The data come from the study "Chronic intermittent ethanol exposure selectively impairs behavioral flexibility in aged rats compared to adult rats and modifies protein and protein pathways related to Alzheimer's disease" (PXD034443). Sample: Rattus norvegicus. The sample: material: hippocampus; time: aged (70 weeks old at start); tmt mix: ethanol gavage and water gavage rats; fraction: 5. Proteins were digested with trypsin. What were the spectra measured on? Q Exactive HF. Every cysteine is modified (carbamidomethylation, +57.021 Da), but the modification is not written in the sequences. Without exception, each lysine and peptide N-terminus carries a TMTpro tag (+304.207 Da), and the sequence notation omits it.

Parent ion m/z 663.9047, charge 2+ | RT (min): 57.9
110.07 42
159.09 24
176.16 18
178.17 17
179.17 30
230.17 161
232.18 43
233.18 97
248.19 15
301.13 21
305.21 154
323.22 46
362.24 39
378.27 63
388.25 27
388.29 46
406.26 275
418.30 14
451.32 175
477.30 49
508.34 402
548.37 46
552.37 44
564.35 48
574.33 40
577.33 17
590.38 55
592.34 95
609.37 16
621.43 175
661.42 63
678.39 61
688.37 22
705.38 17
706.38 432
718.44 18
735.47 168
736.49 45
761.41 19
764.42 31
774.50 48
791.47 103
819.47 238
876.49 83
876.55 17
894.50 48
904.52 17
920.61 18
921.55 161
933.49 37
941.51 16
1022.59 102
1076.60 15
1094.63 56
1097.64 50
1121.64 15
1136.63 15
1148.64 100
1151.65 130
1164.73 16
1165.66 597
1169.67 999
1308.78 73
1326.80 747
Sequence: GASWLGK
Confidence: moderate
Next best: none found
Observed mass: 1325.795 Da
Peak assignments: immonium W (159.09); cleaved tag (305.21); b1 (362.24); y1 (451.32); y2 (508.34); y3 (621.43); a4 (678.39); b4-H2O (688.37); b4 (706.38); a5 (791.47); b5 (819.47); b6 (876.49); prec (1326.80)